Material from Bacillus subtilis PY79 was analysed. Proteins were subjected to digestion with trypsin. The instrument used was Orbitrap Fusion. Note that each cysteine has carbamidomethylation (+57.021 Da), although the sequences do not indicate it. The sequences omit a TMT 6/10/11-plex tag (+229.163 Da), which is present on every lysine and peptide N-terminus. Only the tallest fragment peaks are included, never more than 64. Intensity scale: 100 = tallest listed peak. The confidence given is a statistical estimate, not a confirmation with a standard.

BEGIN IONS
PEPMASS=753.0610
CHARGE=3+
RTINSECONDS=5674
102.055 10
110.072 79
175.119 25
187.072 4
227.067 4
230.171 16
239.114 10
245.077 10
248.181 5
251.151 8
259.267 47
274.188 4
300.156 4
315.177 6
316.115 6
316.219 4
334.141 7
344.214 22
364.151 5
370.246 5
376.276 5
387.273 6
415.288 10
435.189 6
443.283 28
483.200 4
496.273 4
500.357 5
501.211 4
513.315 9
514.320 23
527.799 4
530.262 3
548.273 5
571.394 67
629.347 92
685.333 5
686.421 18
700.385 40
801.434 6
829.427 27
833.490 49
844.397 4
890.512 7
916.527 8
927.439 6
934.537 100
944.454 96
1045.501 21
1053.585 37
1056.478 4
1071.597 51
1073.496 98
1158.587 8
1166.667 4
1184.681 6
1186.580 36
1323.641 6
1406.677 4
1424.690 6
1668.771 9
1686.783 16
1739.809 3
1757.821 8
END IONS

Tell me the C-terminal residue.
R, arginine.

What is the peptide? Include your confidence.
NVADAEDELHTFDALLVR
Chance of being right: 99%

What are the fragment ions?
175.119: y1
274.188: y2
387.273: y3
500.357: y4
571.394: y5
686.421: y6
833.490: y7
934.537: y8
1071.597: y9
1184.681: y10
344.214: b1
443.283: b2
514.320: b3
629.347: b4
700.385: b5
829.427: b6
944.454: b7
1073.496: b8
1186.580: b9
1323.641: b10
1424.690: b11
1686.783: b13
1757.821: b14
370.246: y3-NH3
916.527: y8-H2O
1053.585: y9-H2O
1166.667: y10-H2O
1056.478: b8-NH3
1406.677: b11-H2O
1668.771: b13-H2O
1739.809: b14-H2O
316.219: a1
415.288: a2
801.434: a6
1045.501: a8
1158.587: a9
187.072: internal AD
227.067: internal ED-H2O
239.114: internal HT
245.077: internal ED
251.151: internal LH
300.156: internal DAL
316.115: internal DAE
334.141: internal FDA
364.151: internal TFD
435.189: internal TFDA
501.211: internal HTFD
102.055: E immonium
110.072: H immonium
230.171: whole tag